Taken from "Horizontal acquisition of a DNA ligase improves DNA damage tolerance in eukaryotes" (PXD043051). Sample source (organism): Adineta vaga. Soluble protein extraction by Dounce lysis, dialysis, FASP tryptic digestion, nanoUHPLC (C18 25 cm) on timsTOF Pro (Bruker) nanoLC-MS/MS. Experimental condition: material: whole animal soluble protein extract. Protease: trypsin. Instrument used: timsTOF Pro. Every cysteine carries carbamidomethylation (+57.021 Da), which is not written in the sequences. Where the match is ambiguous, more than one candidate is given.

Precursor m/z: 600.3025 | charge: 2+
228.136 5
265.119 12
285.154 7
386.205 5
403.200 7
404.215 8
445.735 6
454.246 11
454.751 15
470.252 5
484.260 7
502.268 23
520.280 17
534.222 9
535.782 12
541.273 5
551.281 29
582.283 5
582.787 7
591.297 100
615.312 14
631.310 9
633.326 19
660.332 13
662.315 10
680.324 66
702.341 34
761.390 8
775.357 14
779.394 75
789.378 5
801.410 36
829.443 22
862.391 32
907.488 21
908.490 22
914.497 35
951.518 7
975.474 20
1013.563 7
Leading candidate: EYKVEFEGAK 99%
Chemical formula: C55H82N12O18 | Mass error: +2.9 ppm | Matched intensity: 58% | Backbone bonds with an ion: 6 of 9 | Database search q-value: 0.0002 | Precursor neutral mass: 1198.590 Da | Residues whose order the peaks leave open: E7-K10
Identified fragments: y4 = 404.22, y5 = 551.28, y6 = 680.32, y7 = 779.39, y8 = 907.49, y8^2+ = 454.25, y9^2+ = 535.78, b4 = 520.28, y4-18 = 386.21, y6-18 = 662.32, y7-18 = 761.39, y8-17^2+ = 445.74, b3-18 = 403.20, b4-18 = 502.27, b5-18 = 631.31, a2 = 265.12, prec-18^2+ = 591.30, y8 iso1 = 908.49
Probably mixed in: NAVIVSPDAGGAK, charge 2, m/z 599.83; its peaks: b3 = 285.15, y7 = 615.31, y8 = 702.34, y9 = 801.41, y10 = 914.50, y11 = 1013.56